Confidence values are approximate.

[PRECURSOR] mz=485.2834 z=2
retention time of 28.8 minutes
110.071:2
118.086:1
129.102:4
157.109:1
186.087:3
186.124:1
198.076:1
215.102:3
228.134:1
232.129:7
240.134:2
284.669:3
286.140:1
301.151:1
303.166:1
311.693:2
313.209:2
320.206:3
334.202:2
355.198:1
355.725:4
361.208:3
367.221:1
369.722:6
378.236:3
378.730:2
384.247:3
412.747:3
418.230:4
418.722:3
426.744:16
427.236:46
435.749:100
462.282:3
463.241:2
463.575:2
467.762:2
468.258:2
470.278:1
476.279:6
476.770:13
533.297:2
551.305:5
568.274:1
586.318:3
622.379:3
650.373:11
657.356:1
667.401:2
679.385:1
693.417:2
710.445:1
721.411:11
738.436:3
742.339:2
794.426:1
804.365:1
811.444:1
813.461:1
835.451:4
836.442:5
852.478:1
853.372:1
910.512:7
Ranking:
  RRAPSVANV | 0.99
Molecular formula: C40H72N16O12 | Calculated mass: 968.5516 Da | Precursor error: +0.7 ppm | Protein match: Filamin-A (FLNA, P21333) | Protein positions: 2148-2156 | Organism: Homo sapiens | Measured neutral mass: 968.552 Da
Marked peaks: 118.086 -> y1; 215.102 -> y2-17; 232.129 -> y2; 284.669 -> b5^2; 286.140 -> y3-17; 303.166 -> y3; 313.209 -> b2; 334.202 -> b6^2; 355.198 -> APSV internal; 361.208 -> b7-17^2; 367.221 -> b3-17; 369.722 -> b7^2; 384.247 -> b3; 418.230 -> b8-17^2; 426.744 -> b8^2; 476.279 -> prec-18^2; 476.770 -> prec-17^2; 551.305 -> b5-17; 586.318 -> y6; 650.373 -> b6-17; 657.356 -> y7; 667.401 -> b6; 710.445 -> a7; 721.411 -> b7-17; 738.436 -> b7; 813.461 -> y8; 835.451 -> b8-17; 852.478 -> b8

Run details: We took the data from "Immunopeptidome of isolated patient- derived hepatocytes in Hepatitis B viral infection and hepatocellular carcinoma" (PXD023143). This one is from Homo sapiens. The sample: extract: HLA-I bound peptides (immunoprecipitation). Digestion: none; peptides measured without protease treatment. MS instrument: Orbitrap Fusion Lumos | fragmentation: HCD.